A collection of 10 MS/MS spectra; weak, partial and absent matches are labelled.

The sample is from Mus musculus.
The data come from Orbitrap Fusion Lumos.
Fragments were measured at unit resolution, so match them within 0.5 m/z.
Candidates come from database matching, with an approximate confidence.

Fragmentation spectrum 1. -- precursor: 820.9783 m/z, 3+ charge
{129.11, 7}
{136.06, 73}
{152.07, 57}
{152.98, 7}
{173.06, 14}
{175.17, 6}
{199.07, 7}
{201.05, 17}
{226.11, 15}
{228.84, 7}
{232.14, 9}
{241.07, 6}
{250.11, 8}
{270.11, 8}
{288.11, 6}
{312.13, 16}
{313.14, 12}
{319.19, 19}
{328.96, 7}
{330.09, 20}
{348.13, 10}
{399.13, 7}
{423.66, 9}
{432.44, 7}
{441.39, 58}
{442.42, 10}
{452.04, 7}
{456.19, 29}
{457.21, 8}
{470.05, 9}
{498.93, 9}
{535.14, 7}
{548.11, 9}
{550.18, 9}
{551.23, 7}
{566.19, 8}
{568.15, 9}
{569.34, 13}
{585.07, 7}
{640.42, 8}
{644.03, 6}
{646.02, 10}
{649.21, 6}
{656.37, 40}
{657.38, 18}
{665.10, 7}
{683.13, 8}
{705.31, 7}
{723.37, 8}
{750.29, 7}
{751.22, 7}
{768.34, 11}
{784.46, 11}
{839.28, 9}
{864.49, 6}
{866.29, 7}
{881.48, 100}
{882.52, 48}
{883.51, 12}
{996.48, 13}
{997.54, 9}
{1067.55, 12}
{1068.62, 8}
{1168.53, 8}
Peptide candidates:
1. AES[Phospho]ES[Phospho]DGQAEETADPQSLHSGR | 85%
2. AESES[Phospho]DGQAEET[Phospho]ADPQSLHSGR | 10%
Error: +0.6 ppm
Cleavages seen: 12 of 21
Measured neutral mass: 2459.913 Da
Fragment annotation for the leading candidate: 175.17 is y1+, 232.14 is y2+, 319.19 is y3+, 456.19 is y4+, 228.84 is y4++, 569.34 is y5+, 656.37 is y6+, 784.46 is y7+, 881.48 is y8+, 441.39 is y8++, 996.48 is y9+, 498.93 is y9++, 1067.55 is y10+, 1168.53 is y11+, 585.07 is y11++, 201.05 is b2+, 839.28 is b15++, 864.49 is y8-NH3+, 640.42 is y12-H2O++, 270.11 is b3-H3PO4+, 399.13 is b4-H3PO4+, 566.19 is b5-H3PO4+, 866.29 is b8-H3PO4+, 173.06 is a2+, 751.22 is a6+, 457.21 is y4+ iso1, 657.38 is y6+ iso1, 882.52 is y8+ iso1, 997.54 is y9+ iso1, 1068.62 is y10+ iso1

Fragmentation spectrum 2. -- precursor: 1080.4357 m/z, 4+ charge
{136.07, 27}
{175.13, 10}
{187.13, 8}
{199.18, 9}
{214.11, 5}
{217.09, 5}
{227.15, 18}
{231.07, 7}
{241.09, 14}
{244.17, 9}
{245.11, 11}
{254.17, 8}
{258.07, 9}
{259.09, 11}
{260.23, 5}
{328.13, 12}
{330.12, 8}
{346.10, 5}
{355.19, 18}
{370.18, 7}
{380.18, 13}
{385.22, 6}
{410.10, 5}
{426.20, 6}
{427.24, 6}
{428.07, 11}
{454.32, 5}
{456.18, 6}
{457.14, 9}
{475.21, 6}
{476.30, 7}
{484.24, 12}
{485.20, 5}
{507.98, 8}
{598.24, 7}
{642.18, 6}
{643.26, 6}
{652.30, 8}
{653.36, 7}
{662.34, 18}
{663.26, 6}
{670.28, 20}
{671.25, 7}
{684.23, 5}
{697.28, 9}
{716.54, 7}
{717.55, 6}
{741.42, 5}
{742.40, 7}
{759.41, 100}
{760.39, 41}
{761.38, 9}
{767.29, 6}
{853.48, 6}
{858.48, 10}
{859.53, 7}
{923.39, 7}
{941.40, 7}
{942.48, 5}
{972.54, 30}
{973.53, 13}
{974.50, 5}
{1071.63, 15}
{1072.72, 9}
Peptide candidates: none found
Measured neutral mass: 4317.714 Da

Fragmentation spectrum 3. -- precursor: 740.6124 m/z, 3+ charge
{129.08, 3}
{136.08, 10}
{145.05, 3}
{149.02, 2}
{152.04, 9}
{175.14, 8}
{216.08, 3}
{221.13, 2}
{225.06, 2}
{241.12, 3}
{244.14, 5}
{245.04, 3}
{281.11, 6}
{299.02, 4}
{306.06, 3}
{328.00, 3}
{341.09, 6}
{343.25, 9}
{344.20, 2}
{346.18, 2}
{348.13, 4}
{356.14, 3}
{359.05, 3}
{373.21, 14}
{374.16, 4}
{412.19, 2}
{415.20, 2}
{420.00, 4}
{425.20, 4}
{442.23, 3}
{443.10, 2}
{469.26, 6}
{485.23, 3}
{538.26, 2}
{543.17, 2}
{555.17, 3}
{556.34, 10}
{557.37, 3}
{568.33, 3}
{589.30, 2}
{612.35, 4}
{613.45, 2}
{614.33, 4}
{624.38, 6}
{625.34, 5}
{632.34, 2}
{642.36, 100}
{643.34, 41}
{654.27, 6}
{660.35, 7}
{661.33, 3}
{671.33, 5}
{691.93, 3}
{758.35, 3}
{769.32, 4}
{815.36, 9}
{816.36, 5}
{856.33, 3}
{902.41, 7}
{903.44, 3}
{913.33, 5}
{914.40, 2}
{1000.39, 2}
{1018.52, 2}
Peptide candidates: unidentified
Measured neutral mass: 2218.815 Da

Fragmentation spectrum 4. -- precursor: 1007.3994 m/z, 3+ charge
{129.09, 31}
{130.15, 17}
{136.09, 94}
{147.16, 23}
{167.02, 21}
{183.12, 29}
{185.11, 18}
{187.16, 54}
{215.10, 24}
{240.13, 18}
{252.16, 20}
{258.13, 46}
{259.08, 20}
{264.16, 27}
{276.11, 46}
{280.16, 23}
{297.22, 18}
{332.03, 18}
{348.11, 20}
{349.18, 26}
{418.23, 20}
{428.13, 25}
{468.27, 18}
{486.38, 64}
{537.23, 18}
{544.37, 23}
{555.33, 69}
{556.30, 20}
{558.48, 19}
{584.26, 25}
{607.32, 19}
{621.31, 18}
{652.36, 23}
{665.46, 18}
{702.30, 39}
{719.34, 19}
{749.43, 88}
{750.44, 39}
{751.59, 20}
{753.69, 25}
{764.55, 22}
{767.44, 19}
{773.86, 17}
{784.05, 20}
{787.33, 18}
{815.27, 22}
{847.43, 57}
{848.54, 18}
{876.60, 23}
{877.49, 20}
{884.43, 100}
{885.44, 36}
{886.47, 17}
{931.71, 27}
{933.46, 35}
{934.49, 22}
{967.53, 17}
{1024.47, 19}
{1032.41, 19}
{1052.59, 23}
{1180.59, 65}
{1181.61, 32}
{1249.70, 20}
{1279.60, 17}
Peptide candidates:
1. DVSDERLS[Phospho]PAKS[Phospho]PS[Phospho]LS[Phospho]PSPPS[Phospho]PIEK | 45%
2. DVSDERLS[Phospho]PAKS[Phospho]PSLS[Phospho]PS[Phospho]PPS[Phospho]PIEK | 35%
3. DVSDERLS[Phospho]PAKS[Phospho]PS[Phospho]LSPS[Phospho]PPS[Phospho]PIEK | 10%
Measured neutral mass: 3019.176 Da
Fragment annotation for the leading candidate: 147.16 is y1+, 276.11 is y2+, 486.38 is y4+, 847.43 is y7+, 934.49 is y8+, 773.86 is y19+++, 215.10 is b2+, 702.30 is b6+, 815.27 is b7+, 129.09 is y1-H2O+, 258.13 is y2-H2O+, 555.33 is y5-H3PO4+, 652.36 is y6-H3PO4+, 749.43 is y7-H3PO4+, 933.46 is y9-H3PO4+, 607.32 is y11-H3PO4++, 884.43 is b8-H3PO4+, 1052.59 is b10-H3PO4+, 1180.59 is b11-H3PO4+, 187.16 is a2+, 556.30 is y5-H3PO4+ iso1, 848.54 is y7+ iso1, 885.44 is b8-H3PO4+ iso1, 1181.61 is b11-H3PO4+ iso1

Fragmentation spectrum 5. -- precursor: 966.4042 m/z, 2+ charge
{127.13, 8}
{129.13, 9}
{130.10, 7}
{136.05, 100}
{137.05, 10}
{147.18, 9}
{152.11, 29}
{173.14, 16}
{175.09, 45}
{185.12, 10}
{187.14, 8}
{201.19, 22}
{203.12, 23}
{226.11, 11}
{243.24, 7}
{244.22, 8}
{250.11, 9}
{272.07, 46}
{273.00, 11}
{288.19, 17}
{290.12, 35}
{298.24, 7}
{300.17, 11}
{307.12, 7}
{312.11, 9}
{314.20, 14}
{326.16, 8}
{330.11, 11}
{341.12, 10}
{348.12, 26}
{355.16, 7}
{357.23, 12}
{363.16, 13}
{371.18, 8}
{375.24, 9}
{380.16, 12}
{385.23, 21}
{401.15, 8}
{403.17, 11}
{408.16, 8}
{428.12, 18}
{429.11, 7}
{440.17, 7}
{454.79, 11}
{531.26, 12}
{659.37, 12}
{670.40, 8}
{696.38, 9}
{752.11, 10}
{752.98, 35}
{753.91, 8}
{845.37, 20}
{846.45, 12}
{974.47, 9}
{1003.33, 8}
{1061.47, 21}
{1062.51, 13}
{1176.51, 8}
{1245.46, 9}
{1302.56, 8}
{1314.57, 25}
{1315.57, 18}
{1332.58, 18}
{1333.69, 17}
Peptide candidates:
1. AMSLVSS[Phospho]DSEGEQNELR | 60%
2. AMSLVS[Phospho]SDSEGEQNELR | 35%
Measured neutral mass: 1930.794 Da
Fragment annotation for the leading candidate: 288.19 is y2+, 531.26 is y4+, 659.37 is y5+, 845.37 is y7+, 974.47 is y8+, 1061.47 is y9+, 1176.51 is y10+, 203.12 is b2+, 290.12 is b3+, 403.17 is b4+, 1332.58 is y12-H3PO4+, 185.12 is b2-H2O+, 272.07 is b3-H2O+, 385.23 is b4-H2O+, 375.24 is a4+, 175.09 is y1+ or a2+, 1245.46 is y11-H3PO4+ or a12+, 846.45 is y7+ iso1, 1062.51 is y9+ iso1, 1333.69 is y12-H3PO4+ iso1

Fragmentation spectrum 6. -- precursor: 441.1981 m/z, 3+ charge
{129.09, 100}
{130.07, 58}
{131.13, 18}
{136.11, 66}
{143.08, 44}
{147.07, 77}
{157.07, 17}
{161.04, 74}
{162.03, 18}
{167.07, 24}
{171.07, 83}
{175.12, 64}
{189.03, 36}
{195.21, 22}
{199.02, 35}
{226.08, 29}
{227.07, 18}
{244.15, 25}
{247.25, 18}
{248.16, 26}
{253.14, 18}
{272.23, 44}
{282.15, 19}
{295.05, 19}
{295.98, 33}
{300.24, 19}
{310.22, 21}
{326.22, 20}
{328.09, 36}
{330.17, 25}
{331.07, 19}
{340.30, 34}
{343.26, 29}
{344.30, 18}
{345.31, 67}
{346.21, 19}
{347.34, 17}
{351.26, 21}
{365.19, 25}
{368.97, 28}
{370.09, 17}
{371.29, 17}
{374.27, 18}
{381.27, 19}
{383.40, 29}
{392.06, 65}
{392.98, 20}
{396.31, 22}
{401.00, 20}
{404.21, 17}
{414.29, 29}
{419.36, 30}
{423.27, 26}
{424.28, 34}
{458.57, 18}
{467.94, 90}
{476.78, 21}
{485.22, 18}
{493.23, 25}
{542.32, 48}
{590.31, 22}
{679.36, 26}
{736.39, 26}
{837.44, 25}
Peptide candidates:
1. TSTPTGHGAS[Phospho]PTK | 80%
2. TST[Phospho]PTGHGASPTK | 10%
Measured neutral mass: 1320.572 Da
Fragment annotation for the leading candidate: 147.07 is y1+, 248.16 is y2+, 345.31 is y3+, 189.03 is b2+, 129.09 is y1-H2O+, 414.29 is y4-H3PO4+, 485.22 is y5-H3PO4+, 679.36 is y7-H3PO4+, 340.30 is y7-H3PO4++, 736.39 is y8-H3PO4+, 837.44 is y9-H3PO4+, 419.36 is y9-H3PO4++, 171.07 is b2-H2O+, 161.04 is a2+, 467.94 is y10-H3PO4++ or y9++

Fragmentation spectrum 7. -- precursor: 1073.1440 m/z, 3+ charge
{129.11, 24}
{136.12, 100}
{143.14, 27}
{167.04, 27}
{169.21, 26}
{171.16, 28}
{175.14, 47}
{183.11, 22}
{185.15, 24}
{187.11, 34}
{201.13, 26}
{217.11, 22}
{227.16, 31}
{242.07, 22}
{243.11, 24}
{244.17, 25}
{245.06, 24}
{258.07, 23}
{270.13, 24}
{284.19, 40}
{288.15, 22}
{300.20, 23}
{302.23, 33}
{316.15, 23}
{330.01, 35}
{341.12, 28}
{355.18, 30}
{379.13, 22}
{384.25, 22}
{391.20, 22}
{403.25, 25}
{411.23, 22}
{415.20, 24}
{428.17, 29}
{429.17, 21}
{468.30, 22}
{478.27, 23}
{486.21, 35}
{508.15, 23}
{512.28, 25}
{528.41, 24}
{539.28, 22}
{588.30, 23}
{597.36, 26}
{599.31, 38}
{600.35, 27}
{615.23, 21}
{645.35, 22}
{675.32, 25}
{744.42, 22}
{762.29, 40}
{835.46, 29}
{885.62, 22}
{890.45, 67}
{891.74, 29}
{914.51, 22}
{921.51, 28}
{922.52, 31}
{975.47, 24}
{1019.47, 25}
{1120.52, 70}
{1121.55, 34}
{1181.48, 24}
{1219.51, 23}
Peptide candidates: not identified
Measured neutral mass: 3216.410 Da

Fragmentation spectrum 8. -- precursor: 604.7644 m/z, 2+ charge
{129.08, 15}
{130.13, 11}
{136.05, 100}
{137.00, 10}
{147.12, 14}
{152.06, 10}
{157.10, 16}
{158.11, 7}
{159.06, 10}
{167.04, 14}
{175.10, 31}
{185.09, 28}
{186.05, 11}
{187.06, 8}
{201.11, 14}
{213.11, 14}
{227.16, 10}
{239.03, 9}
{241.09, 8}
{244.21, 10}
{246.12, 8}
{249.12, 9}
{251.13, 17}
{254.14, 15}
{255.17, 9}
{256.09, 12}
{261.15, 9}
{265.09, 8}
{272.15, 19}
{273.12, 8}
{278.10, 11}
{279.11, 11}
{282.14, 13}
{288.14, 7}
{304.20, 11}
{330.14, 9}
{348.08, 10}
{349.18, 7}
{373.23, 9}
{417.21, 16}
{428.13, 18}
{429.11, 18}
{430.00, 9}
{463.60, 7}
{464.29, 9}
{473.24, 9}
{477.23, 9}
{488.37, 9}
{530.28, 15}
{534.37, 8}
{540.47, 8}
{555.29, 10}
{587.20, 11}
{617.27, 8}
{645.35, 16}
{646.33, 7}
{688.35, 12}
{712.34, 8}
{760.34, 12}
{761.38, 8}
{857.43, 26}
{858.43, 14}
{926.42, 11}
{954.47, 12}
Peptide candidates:
1. SPS[Phospho]PDDILER | 90%
2. S[Phospho]PSPDDILER | 10%
Error: +1.7 ppm
Cleavages seen: 8 of 9
Measured neutral mass: 1207.514 Da
Fragment annotation for the leading candidate: 175.10 is y1+, 304.20 is y2+, 417.21 is y3+, 530.28 is y4+, 645.35 is y5+, 760.34 is y6+, 857.43 is y7+, 185.09 is b2+, 926.42 is y8-H3PO4+, 463.60 is y8-H3PO4++, 167.04 is b2-H2O+, 254.14 is b3-H3PO4+, 157.10 is a2+ or y1-H2O+, 646.33 is y5+ iso1, 858.43 is y7+ iso1

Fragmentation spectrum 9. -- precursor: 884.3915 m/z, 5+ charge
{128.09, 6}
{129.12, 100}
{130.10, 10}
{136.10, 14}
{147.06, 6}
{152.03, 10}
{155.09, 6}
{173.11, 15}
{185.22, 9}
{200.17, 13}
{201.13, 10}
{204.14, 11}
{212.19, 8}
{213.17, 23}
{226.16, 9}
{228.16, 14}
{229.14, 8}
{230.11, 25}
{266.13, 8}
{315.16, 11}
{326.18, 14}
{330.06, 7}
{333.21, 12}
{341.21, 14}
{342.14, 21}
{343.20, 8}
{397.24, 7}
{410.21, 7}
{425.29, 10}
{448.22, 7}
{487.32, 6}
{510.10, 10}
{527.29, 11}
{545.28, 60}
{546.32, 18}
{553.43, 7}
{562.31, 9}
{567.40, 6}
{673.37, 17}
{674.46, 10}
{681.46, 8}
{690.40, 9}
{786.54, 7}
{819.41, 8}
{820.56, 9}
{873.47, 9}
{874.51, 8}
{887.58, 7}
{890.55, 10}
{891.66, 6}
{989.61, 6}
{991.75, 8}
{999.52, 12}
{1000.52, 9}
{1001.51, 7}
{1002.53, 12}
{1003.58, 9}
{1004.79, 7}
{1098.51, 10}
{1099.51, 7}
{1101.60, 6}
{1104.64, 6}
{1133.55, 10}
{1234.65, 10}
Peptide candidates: no reliable match
Measured neutral mass: 4416.921 Da

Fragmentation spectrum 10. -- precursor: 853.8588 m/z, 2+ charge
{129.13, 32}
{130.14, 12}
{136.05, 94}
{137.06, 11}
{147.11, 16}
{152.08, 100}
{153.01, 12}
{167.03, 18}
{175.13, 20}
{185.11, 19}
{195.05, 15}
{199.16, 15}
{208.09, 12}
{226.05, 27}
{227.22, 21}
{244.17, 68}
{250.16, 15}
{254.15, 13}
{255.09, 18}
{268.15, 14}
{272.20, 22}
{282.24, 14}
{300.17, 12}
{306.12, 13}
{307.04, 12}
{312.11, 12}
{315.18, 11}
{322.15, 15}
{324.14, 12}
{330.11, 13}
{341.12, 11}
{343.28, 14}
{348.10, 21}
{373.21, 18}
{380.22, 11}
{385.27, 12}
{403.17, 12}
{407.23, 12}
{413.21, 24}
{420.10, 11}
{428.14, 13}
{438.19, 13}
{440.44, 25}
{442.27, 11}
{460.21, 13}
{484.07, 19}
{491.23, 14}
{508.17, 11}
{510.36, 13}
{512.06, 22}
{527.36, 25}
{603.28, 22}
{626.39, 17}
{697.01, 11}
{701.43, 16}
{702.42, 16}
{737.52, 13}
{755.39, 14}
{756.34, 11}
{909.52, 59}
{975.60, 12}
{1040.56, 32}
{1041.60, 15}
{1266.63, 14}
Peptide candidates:
1. GSES[Phospho]PEMGPEVSPAPR | 90%
2. GS[Phospho]ESPEMGPEVSPAPR | 10%
Error: +0.7 ppm
Cleavages seen: 9 of 15
Measured neutral mass: 1705.703 Da
Fragment annotation for the leading candidate: 175.13 is y1+, 272.20 is y2+, 343.28 is y3+, 527.36 is y5+, 626.39 is y6+, 755.39 is y7+, 909.52 is y9+, 1040.56 is y10+, 1266.63 is y12+, 254.15 is y2-H2O+, 413.21 is a4+, 1041.60 is y10+ iso1